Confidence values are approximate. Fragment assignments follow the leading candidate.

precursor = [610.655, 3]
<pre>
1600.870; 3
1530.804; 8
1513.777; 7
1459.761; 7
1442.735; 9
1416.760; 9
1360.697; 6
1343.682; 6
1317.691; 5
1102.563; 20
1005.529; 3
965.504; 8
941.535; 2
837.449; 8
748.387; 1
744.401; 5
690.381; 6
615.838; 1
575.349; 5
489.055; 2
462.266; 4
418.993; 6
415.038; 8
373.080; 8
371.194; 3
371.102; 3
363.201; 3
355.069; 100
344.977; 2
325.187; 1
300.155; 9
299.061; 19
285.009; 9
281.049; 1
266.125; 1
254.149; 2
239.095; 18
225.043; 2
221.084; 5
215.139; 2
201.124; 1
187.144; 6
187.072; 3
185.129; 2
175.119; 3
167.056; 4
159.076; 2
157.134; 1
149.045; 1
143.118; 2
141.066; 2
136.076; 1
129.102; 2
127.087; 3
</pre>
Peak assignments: a2 at 159.076, y1 at 175.119, b2 at 187.072, b3 at 300.155, y3 at 363.201, b4 at 371.194, y4 at 462.266, y5 at 575.349, y6 at 690.381, y7 at 837.449, y8 at 965.504, y9 at 1102.563, y11-NH3 at 1343.682, y11 at 1360.697, y12-NH3 at 1442.735, y12 at 1459.761, y13-NH3 at 1513.777, y13 at 1530.804
Shortlist:
- ADLAVSK(carb)HQFDIVSTR - favoured

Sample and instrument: The biological source of the sample is Pseudomonas aeruginosa BWHPSA046. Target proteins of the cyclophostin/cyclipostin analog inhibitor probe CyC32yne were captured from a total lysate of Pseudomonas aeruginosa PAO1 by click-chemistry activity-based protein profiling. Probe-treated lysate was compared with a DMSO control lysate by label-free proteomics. Sample conditions: strain: PAO1; material: total cell lysate; extract: streptavidin enrichment of desthiobiotin-clicked proteins. Protein cleavage by trypsin. These spectra were measured on Q Exactive Plus. Peaks come from MaxQuant's processed lists, in which most multiply charged fragments are given as 1+.